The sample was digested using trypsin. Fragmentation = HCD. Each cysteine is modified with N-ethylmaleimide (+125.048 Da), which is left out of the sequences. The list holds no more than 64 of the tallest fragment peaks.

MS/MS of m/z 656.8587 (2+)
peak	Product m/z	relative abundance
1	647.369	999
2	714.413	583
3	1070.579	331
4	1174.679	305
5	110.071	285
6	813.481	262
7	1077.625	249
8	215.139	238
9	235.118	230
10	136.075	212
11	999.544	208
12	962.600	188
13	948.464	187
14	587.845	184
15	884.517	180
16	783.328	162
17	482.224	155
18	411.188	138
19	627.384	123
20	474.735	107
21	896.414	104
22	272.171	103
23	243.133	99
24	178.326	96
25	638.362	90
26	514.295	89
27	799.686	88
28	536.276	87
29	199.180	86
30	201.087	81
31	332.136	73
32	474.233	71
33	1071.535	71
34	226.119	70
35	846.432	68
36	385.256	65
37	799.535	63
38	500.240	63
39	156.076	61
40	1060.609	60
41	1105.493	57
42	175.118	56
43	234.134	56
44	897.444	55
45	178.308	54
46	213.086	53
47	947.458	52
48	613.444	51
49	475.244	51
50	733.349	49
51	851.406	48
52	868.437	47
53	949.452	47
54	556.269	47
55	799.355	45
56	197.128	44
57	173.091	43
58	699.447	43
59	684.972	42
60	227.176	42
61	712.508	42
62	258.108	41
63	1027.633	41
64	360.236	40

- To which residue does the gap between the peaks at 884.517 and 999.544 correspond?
  The gap is 115.027, which matches aspartate (D), residue mass 115.027.

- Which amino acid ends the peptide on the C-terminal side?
  Arginine [R].

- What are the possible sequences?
  ELADAVSLELPR 99%

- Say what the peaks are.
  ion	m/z
y6	714.41
y10	1070.58
y7	813.48
a2	215.14
y9	999.54
y8	884.52
b5-H2O	482.22
b4-H2O	411.19
y5	627.38
y2	272.17
b2	243.13
y4	514.30
y3	385.26
y1	175.12
int ADA	258.11

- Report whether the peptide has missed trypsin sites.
  Zero.